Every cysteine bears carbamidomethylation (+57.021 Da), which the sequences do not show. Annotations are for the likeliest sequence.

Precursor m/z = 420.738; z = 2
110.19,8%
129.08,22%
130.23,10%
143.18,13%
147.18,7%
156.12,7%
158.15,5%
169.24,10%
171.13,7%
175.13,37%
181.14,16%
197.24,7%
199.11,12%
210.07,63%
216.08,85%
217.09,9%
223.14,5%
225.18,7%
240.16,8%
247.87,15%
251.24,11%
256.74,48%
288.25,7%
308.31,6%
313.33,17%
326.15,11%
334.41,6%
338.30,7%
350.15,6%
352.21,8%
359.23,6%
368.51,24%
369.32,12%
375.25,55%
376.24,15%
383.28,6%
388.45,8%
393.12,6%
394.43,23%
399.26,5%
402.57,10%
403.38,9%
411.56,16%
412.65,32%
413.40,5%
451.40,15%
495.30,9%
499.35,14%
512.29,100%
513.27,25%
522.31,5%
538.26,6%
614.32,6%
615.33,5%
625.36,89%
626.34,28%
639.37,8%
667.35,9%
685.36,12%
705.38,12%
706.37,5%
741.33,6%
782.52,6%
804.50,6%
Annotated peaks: y4 = 512.29, y5 = 625.36, b2 = 216.08, y3 = 375.25, y4 2+ = 256.74, y1 = 175.13, prec-NH3 2+ = 412.65, y5 isotope = 626.34, y4 isotope = 513.27, y5 2+ = 313.33, y3 isotope = 376.24, b2-NH3 = 199.11, y4-NH3 = 495.30, immonium H = 110.19, y2 = 288.25, y1-NH3 = 158.15
Call: SQIHSIR
Match probability: 90%
Could also be: SQLHSLR, 5%
Molecular formula: C35H61N13O11 | Explained intensity: 53% | Cleavages seen: 5 of 6 | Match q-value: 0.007 | Order not fixed by the main ion series: S1-Q2

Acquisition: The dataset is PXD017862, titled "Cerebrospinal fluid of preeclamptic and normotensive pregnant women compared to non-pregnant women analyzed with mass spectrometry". In terms of species, the sample is from Homo sapiens. CSF (1 mL) taken before anesthetic administration, centrifuged within one hour, stored at -80 °C; label-free LC-MS/MS on an Orbitrap Fusion Lumos. Conditions of this sample: material: cerebrospinal fluid; clinical group: preeclampsia. Protein digestion was performed with trypsin. Instrument | Orbitrap Fusion Lumos. Fragment masses are of low resolution, good to about 0.5 m/z.